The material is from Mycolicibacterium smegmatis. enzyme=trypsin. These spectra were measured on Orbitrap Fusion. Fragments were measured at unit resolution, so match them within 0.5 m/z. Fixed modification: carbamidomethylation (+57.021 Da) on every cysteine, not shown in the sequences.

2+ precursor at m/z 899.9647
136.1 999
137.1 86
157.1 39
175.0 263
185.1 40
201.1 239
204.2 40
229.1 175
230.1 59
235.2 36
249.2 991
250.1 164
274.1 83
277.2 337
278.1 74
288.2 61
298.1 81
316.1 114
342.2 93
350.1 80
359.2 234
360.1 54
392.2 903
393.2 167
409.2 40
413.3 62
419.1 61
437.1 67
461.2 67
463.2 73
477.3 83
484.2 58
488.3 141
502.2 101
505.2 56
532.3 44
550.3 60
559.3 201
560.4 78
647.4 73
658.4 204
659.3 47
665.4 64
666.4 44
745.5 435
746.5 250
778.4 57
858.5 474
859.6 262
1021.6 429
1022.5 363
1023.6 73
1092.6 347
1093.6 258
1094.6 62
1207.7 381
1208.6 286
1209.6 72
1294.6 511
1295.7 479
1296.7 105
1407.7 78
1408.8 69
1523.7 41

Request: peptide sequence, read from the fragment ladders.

Precursor (2+) at m/z 899.9647: neutral mass 1797.915 Da.

y series, C-terminal residue first, counted from water plus a proton (19.018):
y1 175.0: +156.0 = R
y2 288.2: +113.2 = L/I
y3 359.2: +71.0 = A
y4 488.3: +129.1 = E
y5 559.3: +71.0 = A
y6 658.4: +99.1 = V
y7 745.5: +87.1 = S
y8 858.5: +113.0 = L/I
y9 1021.6: +163.1 = Y
y10 1092.6: +71.0 = A
y11 1207.7: +115.1 = D
y12 1294.6: +86.9 = S
y13 1407.7: +113.1 = L/I
Delta mass, final y ion to intact peptide (MH+): 391.2 = a gap of unknown composition

b fragments, read from the N-terminus, starting with one proton (1.007):
b2 277.2: +276.2 = a gap that fits E + F, or E + M(+15.99), or L/I + Y (order open)
b3 392.2: +115.0 = D
b4 505.2: +113.0 = L/I
b 778.4: +273.2 = a gap that fits C(+57.02) + L/I, or S + W (order open)

What the steps support is [276.2]DLSDAYLSVAEALR; they leave the rest open. L is written for L/I.

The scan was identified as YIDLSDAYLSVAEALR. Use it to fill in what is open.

276.2: YI, 276.147 by calculation
Whole peptide: calculated 1797.915 Da, measured 1797.915.

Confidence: 99%
What each peak is:
- a2, 249.2
- b3, 392.2
- y12, 1294.6
- y12 13C, 1295.7
- y8, 858.5
- y7, 745.5
- y9, 1021.6
- y11, 1207.7
- y10, 1092.6
- b2, 277.2
- y11 13C, 1208.6
- y1, 175.0
- y8 13C, 859.6
- y10 13C, 1093.6
- y7 13C, 746.5
- y3, 359.2
- y6, 658.4
- y5, 559.3
- b3 13C, 393.2
- y4, 488.3
- y9-H2O++, 502.2
- y3-NH3, 342.2
- a4, 477.3
- y13, 1407.7
- y5 13C, 560.4
- y13 13C, 1408.8
- y2, 288.2
- b7, 778.4
- b4, 505.2
- y3 13C, 360.1
- y6 13C, 659.3
- y1-H2O, 157.1